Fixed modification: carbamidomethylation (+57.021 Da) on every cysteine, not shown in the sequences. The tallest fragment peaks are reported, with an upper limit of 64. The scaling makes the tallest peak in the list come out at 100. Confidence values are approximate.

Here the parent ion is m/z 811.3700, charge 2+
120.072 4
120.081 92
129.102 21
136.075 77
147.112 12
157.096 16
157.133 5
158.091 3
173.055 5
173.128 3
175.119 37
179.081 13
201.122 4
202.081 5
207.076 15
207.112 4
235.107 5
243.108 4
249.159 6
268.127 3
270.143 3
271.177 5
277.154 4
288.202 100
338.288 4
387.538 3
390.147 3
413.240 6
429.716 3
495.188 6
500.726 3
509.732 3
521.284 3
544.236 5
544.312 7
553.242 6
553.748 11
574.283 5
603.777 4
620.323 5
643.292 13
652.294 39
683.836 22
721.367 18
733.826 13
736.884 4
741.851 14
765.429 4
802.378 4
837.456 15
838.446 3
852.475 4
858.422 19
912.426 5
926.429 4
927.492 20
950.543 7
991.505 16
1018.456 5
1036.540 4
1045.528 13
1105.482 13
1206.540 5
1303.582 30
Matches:
- (ac)-LYPTSCHTACTLR [fairly confident]
Modifications: acetylation on the N-terminus; Precursor mass error: -8.3 ppm; Protein's organism: Homo sapiens; Stretches of unproven order: A9-T11
Identified fragments:
136.075  immonium Y
158.091  y1-NH3
175.119  y1
271.177  y2-NH3
288.202  y2
429.716  y7++
500.726  y8-H2O++
509.732  y8++
544.236  y9-H2O++
553.242  y9++
603.777  y10++
620.323  y5
643.292  y11-H2O++
652.294  y11++
721.367  y6
733.826  y12++
802.378  prec-H2O++
858.422  y7
1018.456  y8
1105.482  y9
1206.540  y10
1303.582  y11

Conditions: The sample was obtained from Homo sapiens. Conditions of this sample: material: lung tissue; clinical group: adjacent non-tumor lung; method: label-free LC-MS/MS, Q Exactive, basic reversed-phase fractionation; fraction: bRPLC fraction 04. Protein cleavage by trypsin. The technique used to fragment the peptides was HCD.